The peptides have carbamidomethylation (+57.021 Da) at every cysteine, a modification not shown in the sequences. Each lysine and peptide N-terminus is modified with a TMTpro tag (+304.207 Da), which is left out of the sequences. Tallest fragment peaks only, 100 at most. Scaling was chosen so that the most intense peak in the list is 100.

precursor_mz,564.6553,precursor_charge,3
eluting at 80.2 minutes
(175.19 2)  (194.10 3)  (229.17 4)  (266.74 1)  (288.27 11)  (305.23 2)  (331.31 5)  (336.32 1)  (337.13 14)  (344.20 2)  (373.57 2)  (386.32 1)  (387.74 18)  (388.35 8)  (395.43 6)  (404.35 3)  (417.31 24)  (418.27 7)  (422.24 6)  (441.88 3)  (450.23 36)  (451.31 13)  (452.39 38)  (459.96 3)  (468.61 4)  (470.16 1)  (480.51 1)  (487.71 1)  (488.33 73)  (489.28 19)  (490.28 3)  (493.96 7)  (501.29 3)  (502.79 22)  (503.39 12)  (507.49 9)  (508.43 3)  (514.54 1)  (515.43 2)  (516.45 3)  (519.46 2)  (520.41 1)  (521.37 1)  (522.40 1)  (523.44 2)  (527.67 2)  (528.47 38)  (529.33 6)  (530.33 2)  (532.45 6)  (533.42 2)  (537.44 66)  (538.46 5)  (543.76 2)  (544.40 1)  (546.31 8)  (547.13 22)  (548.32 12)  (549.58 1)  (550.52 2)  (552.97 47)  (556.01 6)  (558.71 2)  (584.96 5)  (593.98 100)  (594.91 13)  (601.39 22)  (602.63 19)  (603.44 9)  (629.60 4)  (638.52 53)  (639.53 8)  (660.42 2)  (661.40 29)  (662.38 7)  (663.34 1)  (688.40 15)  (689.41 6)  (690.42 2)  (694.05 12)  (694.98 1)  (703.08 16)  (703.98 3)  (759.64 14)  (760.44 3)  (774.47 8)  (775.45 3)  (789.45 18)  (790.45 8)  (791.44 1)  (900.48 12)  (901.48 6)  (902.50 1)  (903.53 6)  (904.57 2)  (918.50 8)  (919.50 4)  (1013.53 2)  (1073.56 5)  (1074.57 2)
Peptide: VQELETSLAELR
Estimated confidence: 0.99
Modified residues: only the fixed ones
Elemental formula: C67[13C]7H127N17[15N]2O25
Calculated mass: 1690.9426 Da
Error: +0.9 ppm
Intensity explained: 64%
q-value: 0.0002
Source protein: Golgin subfamily A member 2 (GOLGA2, Q08379)
Location: 432-443
Protein's organism: Homo sapiens
Peak identities:
288.27 y(2)
387.74 b(4)²⁺
395.43 y(7)²⁺
404.35 b(1)
417.31 y(3)
418.27 y(3)+i
452.39 b(5)²⁺
459.96 y(8)²⁺
488.33 y(4)
489.28 y(4)+i
502.79 b(6)²⁺
507.49 y(9)-H2O²⁺
516.45 y(9)²⁺
532.45 b(2)
533.42 b(2)+i
537.44 b(7)-H2O²⁺
546.31 b(7)²⁺
593.98 b(8)-H2O²⁺
601.39 y(5)
638.52 b(9)²⁺
661.40 b(3)
662.38 b(3)+i
688.40 y(6)
689.41 y(6)+i
694.05 b(10)-H2O²⁺
703.08 b(10)²⁺
759.64 b(11)²⁺
774.47 b(4)
775.45 b(4)+i
789.45 y(7)
790.45 y(7)+i
900.48 y(8)-H2O
903.53 b(5)
904.57 b(5)+i
918.50 y(8)
919.50 y(8)+i
1073.56 b(7)-H2O

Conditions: The origin of the sample is Homo sapiens. Sample conditions: material: retina (macular punch inferior to fovea); mixed in multiplex: post-mortem interval 12 h and 18 h, 7 donors; fraction: high pH fraction 21% acetonitrile. Protease for the digest: trypsin. Tandem mass spectra were obtained on Orbitrap Eclipse by means of CID fragmentation. Fragment tolerance: 0.5 m/z.